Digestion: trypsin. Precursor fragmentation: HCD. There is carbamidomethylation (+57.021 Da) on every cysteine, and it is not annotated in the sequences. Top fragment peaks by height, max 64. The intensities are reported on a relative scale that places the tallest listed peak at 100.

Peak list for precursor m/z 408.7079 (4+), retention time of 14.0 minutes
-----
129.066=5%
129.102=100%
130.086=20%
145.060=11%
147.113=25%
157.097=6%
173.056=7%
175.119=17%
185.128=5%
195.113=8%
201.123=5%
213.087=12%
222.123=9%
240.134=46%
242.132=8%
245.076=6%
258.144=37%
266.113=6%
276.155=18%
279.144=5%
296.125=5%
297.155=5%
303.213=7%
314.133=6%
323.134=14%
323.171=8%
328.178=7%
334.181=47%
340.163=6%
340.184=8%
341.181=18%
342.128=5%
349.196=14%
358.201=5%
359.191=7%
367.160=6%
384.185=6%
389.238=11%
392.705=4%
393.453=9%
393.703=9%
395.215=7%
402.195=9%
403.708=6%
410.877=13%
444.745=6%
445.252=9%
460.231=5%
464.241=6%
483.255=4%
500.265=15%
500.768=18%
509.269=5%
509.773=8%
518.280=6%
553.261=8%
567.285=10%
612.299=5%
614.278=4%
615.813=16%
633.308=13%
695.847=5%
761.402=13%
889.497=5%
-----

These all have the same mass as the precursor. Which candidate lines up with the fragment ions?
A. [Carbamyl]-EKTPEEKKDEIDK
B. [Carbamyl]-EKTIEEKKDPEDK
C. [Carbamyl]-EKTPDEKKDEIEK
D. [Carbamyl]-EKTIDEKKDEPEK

Best fit: C
Tally of matched b and y ions: 6 for A, 6 for B, 16 for C and 7 for D.

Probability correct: 99%
Annotation: y1-H2O 129.102, y2-H2O 258.144, y1 147.113, y1-NH3 130.086, y2 276.155, y8-H2O(2+) 500.768, y10(2+) 615.813, y10(3+) 410.877, y6 761.402, y5 633.308, a1 145.060, y3 389.238, y9(2+) 567.285, y7(2+) 445.252, b3 402.195, y8(3+) 340.184, y8(2+) 509.773, b1 173.056, y4 518.280, int. TPD 314.133, b3-H2O 384.185, int. PDE 342.128, y7 889.497, int. TPD-H2O 296.125, b5 614.278